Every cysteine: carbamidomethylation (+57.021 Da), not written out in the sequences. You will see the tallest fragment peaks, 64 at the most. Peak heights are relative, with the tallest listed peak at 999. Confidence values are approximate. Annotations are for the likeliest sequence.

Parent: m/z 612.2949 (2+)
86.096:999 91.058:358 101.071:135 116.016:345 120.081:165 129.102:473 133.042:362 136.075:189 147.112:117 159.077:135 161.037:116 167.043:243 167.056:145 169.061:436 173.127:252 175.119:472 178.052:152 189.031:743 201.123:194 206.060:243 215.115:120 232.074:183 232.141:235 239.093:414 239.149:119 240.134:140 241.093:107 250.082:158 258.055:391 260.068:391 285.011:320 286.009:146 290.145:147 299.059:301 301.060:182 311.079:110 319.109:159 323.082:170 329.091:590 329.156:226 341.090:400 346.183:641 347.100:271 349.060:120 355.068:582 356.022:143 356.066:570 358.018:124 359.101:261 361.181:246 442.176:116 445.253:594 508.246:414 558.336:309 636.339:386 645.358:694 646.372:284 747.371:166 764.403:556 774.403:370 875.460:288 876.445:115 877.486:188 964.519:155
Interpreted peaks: 86.096 -> Imm-L/I, 101.071 -> Imm-Q, 120.081 -> Imm-F, 133.042 -> Imm-C(cam), 161.037 -> a1, 175.119 -> y1, 189.031 -> b1, 232.074 -> a2, 260.068 -> b2, 319.109 -> a3, 329.091 -> b3-18, 347.100 -> b3, 361.181 -> y3, 442.176 -> b4-18, 508.246 -> y4, 636.339 -> y5, 747.371 -> y6-17, 764.403 -> y6, 877.486 -> y7, 964.519 -> y8
Rank 1: [+27.9949]-CASIQKFGER - 75% / [+27.9949]-CASLQKFGER - 10%
The sequence fits with Ile and with Leu.
Neutral mass: 1222.575 Da

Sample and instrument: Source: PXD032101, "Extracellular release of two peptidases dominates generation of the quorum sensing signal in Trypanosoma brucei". The biological material was derived from Trypanosoma brucei. Conditions of this sample: material: culture supernatant (released proteins); medium: Creek's Minimal Medium without serum; time: stumpy form; extract: acetone-precipitated protein, in-gel trypsin digest. Digested with trypsin. The peptides were measured on Q Exactive.